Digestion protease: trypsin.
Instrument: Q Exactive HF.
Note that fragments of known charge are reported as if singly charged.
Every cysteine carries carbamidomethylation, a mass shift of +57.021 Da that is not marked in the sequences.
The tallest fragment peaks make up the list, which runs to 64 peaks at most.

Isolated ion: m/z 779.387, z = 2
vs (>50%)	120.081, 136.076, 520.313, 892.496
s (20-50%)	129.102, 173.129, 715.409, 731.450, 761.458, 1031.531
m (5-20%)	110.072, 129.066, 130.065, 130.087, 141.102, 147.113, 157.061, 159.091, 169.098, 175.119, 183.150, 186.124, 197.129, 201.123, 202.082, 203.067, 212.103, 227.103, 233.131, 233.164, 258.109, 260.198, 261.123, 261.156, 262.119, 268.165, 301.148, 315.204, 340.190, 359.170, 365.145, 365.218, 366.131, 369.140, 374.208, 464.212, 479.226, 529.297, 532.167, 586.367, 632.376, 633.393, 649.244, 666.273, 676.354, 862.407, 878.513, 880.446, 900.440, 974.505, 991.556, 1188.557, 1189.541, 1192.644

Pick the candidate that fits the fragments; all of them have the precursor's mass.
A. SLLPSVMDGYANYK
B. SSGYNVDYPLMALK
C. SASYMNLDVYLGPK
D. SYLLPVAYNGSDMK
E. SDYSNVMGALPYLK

Chosen: E (SDYSNVMGALPYLK).

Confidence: 0.99
Identified fragments: 147.113: y1; 260.198: y2; 520.313: y4; 633.393: y5; 761.458: y7; 892.496: y8; 991.556: y9; 1192.644: y11; 203.067: b2; 366.131: b3; 666.273: b6; 129.102: y1-H2O; 130.087: y1-NH3; 649.244: b6-NH3; 301.148: internal-SNV; 365.145: internal-YSN; 374.208: internal-LPY; 464.212: internal-YSNV; 136.076: imm Y